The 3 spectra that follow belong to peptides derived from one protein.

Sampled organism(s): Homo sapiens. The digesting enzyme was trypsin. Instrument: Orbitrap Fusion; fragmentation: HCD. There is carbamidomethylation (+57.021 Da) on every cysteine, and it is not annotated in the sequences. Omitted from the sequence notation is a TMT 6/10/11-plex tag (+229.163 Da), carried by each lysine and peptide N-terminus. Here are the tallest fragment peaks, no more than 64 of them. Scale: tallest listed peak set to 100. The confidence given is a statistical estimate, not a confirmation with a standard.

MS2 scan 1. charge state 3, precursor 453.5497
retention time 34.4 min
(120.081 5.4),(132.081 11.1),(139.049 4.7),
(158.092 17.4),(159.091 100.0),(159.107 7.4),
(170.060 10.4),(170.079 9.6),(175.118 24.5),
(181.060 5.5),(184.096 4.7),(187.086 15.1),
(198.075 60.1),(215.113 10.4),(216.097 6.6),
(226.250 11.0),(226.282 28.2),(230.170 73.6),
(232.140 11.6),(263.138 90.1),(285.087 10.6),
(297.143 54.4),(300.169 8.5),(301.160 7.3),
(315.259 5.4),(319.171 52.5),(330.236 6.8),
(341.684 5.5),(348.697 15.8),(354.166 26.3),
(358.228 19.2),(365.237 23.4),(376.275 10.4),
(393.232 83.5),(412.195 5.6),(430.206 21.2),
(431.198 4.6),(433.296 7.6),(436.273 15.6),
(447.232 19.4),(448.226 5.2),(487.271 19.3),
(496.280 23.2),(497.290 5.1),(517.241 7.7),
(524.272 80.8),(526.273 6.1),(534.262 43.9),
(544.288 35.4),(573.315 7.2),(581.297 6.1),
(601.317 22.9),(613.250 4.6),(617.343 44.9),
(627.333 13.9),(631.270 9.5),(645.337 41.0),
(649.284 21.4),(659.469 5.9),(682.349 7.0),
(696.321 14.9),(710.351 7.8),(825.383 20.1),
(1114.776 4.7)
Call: YMWDSQSGR
Confidence in the match: confident, 99%
Ions assigned: 175.118 -> y(1), 232.140 -> y(2), 319.171 -> y(3), 447.232 -> y(4), 534.262 -> y(5), 649.284 -> y(6), 393.232 -> b(1), 524.272 -> b(2), 710.351 -> b(3), 825.383 -> b(4), 158.092 -> y(1)-NH3, 215.113 -> y(2)-NH3, 301.160 -> y(3)-H2O, 430.206 -> y(4)-NH3, 365.237 -> a(1), 496.280 -> a(2), 216.097 -> int. SQ, 159.091 -> imm W, 230.170 -> whole tag

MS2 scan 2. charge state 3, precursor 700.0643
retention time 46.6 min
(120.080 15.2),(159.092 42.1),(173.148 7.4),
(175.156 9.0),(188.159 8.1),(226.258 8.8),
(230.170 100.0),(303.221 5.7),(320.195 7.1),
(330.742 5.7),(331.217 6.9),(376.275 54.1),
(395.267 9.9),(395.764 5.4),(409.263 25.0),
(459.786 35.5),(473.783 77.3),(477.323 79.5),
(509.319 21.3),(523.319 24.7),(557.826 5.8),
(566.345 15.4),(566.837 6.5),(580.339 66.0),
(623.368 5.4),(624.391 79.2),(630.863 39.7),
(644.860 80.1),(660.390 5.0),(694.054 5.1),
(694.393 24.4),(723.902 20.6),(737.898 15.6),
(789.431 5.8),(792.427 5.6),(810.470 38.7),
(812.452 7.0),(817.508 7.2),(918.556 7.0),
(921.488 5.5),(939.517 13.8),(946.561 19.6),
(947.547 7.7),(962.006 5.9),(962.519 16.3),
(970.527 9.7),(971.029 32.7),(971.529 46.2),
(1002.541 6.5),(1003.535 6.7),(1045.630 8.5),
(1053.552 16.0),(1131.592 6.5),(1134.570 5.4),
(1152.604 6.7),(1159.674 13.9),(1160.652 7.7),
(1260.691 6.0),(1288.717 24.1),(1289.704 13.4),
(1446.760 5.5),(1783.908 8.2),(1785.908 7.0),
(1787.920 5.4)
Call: TKEEVNEWFTK
Confidence in the match: confident, 99%
Ions assigned: 376.275 -> y(1), 477.323 -> y(2), 624.391 -> y(3), 810.470 -> y(4), 939.517 -> y(5), 1053.552 -> y(6), 331.217 -> b(1), 817.508 -> b(3), 409.263 -> b(3)^2, 946.561 -> b(4), 473.783 -> b(4)^2, 1045.630 -> b(5), 523.319 -> b(5)^2, 1159.674 -> b(6), 580.339 -> b(6)^2, 1288.717 -> b(7), 644.860 -> b(7)^2, 737.898 -> b(8)^2, 921.488 -> y(5)-H2O, 303.221 -> a(1), 694.054 -> parent-H2O^3, 694.393 -> parent-NH3^3, 120.080 -> imm F, 159.092 -> imm W, 230.170 -> whole tag

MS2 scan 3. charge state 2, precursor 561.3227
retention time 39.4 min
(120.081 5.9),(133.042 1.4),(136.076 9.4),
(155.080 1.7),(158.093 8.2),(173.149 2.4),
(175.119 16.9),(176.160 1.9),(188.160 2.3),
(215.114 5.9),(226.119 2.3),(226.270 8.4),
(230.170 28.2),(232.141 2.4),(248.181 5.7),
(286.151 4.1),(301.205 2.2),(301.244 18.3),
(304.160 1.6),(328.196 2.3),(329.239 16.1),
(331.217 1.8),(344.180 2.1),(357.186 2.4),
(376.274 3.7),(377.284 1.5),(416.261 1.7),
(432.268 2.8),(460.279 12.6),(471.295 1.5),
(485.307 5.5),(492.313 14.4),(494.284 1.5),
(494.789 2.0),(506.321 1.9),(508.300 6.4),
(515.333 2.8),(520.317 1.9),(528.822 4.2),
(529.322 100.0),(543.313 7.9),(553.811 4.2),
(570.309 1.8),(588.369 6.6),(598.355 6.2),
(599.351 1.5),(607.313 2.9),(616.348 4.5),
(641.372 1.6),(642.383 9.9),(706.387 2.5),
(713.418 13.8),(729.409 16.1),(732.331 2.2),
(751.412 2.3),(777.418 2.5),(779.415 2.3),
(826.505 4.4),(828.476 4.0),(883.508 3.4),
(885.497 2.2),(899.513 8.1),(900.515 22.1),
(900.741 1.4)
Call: VMM[+15.9949]VALGR
Confidence in the match: confident, 98%
Ions assigned: 175.119 -> y(1), 232.141 -> y(2), 416.261 -> y(4), 515.333 -> y(5), 329.239 -> b(1), 460.279 -> b(2), 607.313 -> b(3), 706.387 -> b(4), 777.418 -> b(5), 158.093 -> y(1)-NH3, 215.114 -> y(2)-NH3, 328.196 -> y(3)-NH3, 729.409 -> y(7)-CH4SO, 543.313 -> b(3)-CH4SO, 642.383 -> b(4)-CH4SO, 713.418 -> b(5)-CH4SO, 826.505 -> b(6)-CH4SO, 301.244 -> a(1), 529.322 -> parent-CH4SO^2, 230.170 -> whole tag

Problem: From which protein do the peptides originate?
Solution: mRNA turnover protein 4 homolog (MRTO4, Q9UKD2).

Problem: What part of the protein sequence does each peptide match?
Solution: VMMVALGR (72-79), TKEEVNEWFTK (108-118), YMWDSQSGR (206-214).

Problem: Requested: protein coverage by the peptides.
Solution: The peptides cover 28 of the 239 residues, i.e. 12%.